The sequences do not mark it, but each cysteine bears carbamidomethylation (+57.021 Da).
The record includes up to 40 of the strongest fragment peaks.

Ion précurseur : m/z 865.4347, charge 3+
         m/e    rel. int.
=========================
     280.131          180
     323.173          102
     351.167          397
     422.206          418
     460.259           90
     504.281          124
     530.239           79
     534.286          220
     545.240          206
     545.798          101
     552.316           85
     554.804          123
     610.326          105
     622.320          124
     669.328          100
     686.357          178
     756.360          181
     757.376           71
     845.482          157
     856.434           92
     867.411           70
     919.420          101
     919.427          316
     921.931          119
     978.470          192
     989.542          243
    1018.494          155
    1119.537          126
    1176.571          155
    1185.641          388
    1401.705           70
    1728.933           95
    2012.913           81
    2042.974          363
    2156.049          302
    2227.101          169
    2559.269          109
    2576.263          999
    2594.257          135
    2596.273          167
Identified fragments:
* 422.21 = b5-17
* 351.17 = b4-17
* 2042.97 = y18
* 919.43 = y7
* 2156.05 = y19
* 978.47 = y17^2+
* 756.36 = y6
* 280.13 = b3-17
* 2227.10 = y20
* 1018.49 = y8
* 1176.57 = y10
* 2594.26 = parent
* 1119.54 = y9
* 622.32 = b7-17
* 921.93 = y16^2+
* 669.33 = y5
* 552.32 = b6
* 1401.71 = b14-17
Leading candidate: QPAAALSLTTATEYGTVYSEDHLR, strong, 90%
Mods: none
Elemental formula: C113H176N30O40
Precursor mass error: +6.3 ppm
Cleavages seen: 11 of 23
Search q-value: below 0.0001
Protein: Low-specificity L-threonine aldolase (CCNA_03190, A0A0H3CBP0)
Protein positions: 138-161
Neutral mass: 2593.282 Da
Stretches of unproven order: Q1-A4, T9-Y14, E20-R24

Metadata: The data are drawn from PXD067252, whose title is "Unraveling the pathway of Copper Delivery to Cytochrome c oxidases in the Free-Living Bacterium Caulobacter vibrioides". organism=Caulobacter vibrioides NA1000. Sample details: strain: NA1000; material: whole cells. Enzyme used for proteolysis: trypsin. Note that the instrument was timsTOF Pro.